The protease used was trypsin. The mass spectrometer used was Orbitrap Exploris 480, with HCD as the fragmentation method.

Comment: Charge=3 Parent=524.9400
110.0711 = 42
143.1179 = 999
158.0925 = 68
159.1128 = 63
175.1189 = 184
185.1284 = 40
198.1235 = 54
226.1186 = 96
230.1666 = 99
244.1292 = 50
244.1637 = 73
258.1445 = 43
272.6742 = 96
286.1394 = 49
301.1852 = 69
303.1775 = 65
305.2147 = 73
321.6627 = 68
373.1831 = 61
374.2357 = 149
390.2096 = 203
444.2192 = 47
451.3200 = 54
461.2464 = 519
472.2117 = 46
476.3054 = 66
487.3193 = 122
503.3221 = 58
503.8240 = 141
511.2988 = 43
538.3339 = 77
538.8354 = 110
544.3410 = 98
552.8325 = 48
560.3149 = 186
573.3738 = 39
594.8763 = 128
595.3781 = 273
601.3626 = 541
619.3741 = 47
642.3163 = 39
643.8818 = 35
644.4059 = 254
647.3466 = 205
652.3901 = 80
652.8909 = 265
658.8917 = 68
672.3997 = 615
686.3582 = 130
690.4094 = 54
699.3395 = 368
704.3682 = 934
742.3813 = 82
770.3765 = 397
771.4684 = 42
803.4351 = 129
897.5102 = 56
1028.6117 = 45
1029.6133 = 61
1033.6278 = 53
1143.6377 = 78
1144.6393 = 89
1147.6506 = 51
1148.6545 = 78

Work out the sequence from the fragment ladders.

Converting the precursor at m/z 524.9400 (3+) to neutral mass gives 1571.798 Da.

Beginning at water plus a proton (19.018), read the y ions from the C-terminus:
y1 175.1189: +156.1011 = R
y? 303.1775: +128.0586 = a mass that would fit Q, or A + G
y? 390.2096: +87.0321 = S
y? 461.2464: +71.0368 = A
y? 560.3149: +99.0685 = V
y? 647.3466: +87.0317 = S
y? 704.3682: +57.0216 = G
y? 803.4351: +99.0669 = V
Beyond the last y ion, up to the whole peptide (MH+): 769.37 = residues left unassigned

The b ions, taken from the N-terminus, build up from a proton (1.007):
b1 472.2117: +471.2044 = S(+79.97) with the terminal +304.21
b3 642.3163: +170.1046 = a mass that would fit A + V, or G + L/I
b4 699.3395: +57.0232 = G
b5 770.3765: +71.0370 = A

So far the sequence reads (+304.21)-S(+79.97){170.1046}GAVGSVAS{128.0586}R, with masses in place of the unread parts.

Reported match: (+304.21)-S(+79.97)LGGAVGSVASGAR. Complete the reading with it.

170.1046 = LG (calculated 170.106)
128.0586 = GA (calculated 128.059)
Peptide mass: 1571.799 Da (calculated).

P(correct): 99%
Annotated peaks: y1-NH3 at 158.0925, y1 at 175.1189, int(VGS-H2O) at 226.1186, int(VGS) at 244.1292, int(SVA) at 258.1445, y3 at 303.1775, intact tag at 305.2147, y4-NH3 at 373.1831, y4 at 390.2096, a1 at 444.2192, y5 at 461.2464, b1 at 472.2117, b2-H3PO4 at 487.3193, b3-H3PO4 at 544.3410, y6 at 560.3149, b4-H3PO4 at 601.3626, b3 at 642.3163, y7 at 647.3466, b5-H3PO4 at 672.3997, y8-H2O at 686.3582, b4 at 699.3395, y8 at 704.3682, a5 at 742.3813, b5 at 770.3765, b6-H3PO4 at 771.4684, y9 at 803.4351